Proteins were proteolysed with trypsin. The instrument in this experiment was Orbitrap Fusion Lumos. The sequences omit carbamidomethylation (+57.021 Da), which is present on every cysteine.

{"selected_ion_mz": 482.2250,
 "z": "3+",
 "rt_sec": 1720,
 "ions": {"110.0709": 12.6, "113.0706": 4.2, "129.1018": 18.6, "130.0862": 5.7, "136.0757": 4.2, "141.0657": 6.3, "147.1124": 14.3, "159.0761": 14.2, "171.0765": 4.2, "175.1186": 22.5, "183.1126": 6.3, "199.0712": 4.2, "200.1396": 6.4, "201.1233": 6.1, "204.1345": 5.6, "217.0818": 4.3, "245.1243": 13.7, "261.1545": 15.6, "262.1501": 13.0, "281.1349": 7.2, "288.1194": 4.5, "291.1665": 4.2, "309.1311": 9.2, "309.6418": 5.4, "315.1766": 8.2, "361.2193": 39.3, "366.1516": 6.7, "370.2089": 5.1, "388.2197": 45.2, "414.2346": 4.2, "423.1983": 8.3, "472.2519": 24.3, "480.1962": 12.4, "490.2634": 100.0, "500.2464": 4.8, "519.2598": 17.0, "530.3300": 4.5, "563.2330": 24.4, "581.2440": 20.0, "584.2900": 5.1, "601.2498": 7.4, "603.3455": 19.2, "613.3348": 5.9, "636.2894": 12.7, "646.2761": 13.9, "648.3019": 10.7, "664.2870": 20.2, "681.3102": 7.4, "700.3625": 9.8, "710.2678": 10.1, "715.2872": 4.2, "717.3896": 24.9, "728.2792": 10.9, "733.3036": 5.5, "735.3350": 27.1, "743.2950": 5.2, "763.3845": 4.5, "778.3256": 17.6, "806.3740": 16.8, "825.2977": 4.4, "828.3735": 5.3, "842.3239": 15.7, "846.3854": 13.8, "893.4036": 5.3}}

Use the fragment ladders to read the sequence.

The precursor is at m/z 482.2250, its charge is 3+, and its neutral mass is 1443.653 Da.

y series | from C-terminus | start H2O + H+ (19.018):
y1 175.1186: +156.1008 = R
y2 262.1501: +87.0315 = S
y3 361.2193: +99.0692 = V
y4 490.2634: +129.0441 = E
y5 603.3455: +113.0821 = L/I
y6 717.3896: +114.0441 = N
The whole peptide (MH+) lies 727.27 above the last y ion, matching a stretch of undetermined residues

Reading the b ions from the N-terminus, with a proton (1.007) as the start:
b? 309.1311: +308.1238 = a stretch of undetermined residues
b? 366.1516: +57.0205 = G
b? 480.1962: +114.0446 = N
b? 581.2440: +101.0478 = T
b? 728.2792: +147.0352 = M(+15.99)
b? 842.3239: +114.0447 = N

Combined: [308.1238 Da]GNTM(+15.99)NLEVSR. These steps give only the mass of each gap. Any L could be I.

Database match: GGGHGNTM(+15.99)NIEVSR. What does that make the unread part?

GGGH accounts for the 308.1238 gap (calc. 308.123).
The whole peptide comes to 1443.652 Da, against 1443.653 measured.

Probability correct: 0.99
Peak identities:
  110.0709 imm. H
  175.1186 y1
  245.1243 y2-NH3
  262.1501 y2
  281.1349 a4
  309.1311 b4
  361.2193 y3
  366.1516 b5
  472.2519 y4-H2O
  480.1962 b6
  490.2634 y4
  563.2330 b7-H2O
  581.2440 b7
  603.3455 y5
  700.3625 y6-NH3
  710.2678 b8-H2O
  717.3896 y6
  728.2792 b8
  778.3256 b9-CH4SO
  825.2977 b9-NH3
  842.3239 b9